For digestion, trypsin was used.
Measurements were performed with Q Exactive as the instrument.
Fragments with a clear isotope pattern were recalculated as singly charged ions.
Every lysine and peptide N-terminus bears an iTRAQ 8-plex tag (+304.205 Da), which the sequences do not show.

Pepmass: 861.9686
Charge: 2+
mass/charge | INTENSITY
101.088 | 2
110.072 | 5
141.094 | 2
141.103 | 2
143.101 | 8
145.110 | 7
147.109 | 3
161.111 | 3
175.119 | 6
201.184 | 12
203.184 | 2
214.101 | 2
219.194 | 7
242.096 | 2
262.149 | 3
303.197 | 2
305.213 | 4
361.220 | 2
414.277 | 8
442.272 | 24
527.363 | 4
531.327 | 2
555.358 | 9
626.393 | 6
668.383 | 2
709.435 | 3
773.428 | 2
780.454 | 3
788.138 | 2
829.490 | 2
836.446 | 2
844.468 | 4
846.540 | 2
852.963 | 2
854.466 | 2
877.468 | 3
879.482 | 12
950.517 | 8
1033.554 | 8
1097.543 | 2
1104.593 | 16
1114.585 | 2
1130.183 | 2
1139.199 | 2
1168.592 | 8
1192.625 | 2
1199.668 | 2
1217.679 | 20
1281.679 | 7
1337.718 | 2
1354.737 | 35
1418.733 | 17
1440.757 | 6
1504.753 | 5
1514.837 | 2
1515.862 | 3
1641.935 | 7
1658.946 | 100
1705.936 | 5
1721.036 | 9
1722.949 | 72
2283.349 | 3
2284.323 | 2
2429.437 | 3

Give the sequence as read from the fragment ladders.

The neutral mass calculated from the precursor m/z 861.9686 and charge 2+ is 1721.923 Da.

y series, C-terminal residue first, counted from water plus a proton (19.018):
y1 175.119: +156.101 = R
y2 262.149: +87.030 = S
y3 361.220: +99.071 = V
y5 531.327: +170.107 = a gap that may be A + V, or G + L/I (this step gives no order)
y6 668.383: +137.056 = H
y8 879.482: +211.099 = a gap that may be N + P (this step gives no order)
y9 950.517: +71.035 = A
y10 1097.543: +147.026 = M(+15.99)
y11 1168.592: +71.049 = A
y12 1281.679: +113.087 = L/I
The whole peptide (MH+) lies 441.25 above the last y ion, matching H with the terminal +304.21

The b ladder begins at 1.007 (a proton) and is read from the N-terminus:
b1 442.272: +441.265 = H with the terminal +304.21
b2 555.358: +113.086 = L/I
b3 626.393: +71.035 = A
b4 773.428: +147.035 = M(+15.99)
b5 844.468: +71.040 = A
b? 1192.625: +348.157 = a gap (residues unknown)

These singly charged ions give only part of the sequence: HLAM[Oxidation]A[211.099]H[170.107]VSR. I and L are not distinguished.

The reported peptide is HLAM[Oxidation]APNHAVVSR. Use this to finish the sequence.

211.099 = PN (calculated 211.096)
170.107 = AV (calculated 170.106)
Peptide mass: 1721.930 Da (calculated).

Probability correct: 99%
Ion assignments:
parent	1722.949
b1	442.272
y12-CH4SO	1217.679
y11-CH4SO	1104.593
y8	879.482
b2	555.358
y10-CH4SO	1033.554
a1	414.277
y9	950.517
y11	1168.592
y12	1281.679
b3	626.393
y1	175.119
Imm-H	110.072
a2	527.363
intact tag	305.213
b5	844.468
y2	262.149
b4-CH4SO	709.435
b9-CH4SO	1199.668
y3	361.220
b4	773.428
y10	1097.543
y6	668.383
parent-H2O 2+	852.963
b8	1192.625
y5	531.327